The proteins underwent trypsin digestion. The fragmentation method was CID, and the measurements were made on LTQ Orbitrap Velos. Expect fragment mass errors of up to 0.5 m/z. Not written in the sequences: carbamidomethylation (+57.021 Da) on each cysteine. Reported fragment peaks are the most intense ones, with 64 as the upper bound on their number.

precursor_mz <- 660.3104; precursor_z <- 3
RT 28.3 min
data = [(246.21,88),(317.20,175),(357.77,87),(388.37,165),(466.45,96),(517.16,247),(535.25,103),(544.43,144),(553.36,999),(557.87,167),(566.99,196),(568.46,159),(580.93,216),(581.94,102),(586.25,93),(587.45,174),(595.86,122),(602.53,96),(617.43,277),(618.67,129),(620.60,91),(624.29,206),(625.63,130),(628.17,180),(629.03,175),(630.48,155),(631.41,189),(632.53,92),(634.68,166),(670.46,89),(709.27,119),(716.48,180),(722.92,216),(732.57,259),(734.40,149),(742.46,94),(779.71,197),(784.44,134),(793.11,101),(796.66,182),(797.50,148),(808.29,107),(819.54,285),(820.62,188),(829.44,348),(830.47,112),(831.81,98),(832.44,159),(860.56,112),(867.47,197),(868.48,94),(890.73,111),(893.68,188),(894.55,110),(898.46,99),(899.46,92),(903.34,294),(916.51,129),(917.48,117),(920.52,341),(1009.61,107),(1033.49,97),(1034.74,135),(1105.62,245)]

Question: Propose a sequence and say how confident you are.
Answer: KIEESEISEDSTNEAAAR
Match probability: 99%

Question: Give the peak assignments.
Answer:
829.44,b7
903.34,b17++
819.54,y8
580.93,b10++
867.47,b16++
631.41,y6
820.62,y8 isotope
716.48,b6
317.20,y3
587.45,b5
388.37,y4
916.51,b8
830.47,b7 isotope
898.46,b8-H2O
246.21,y2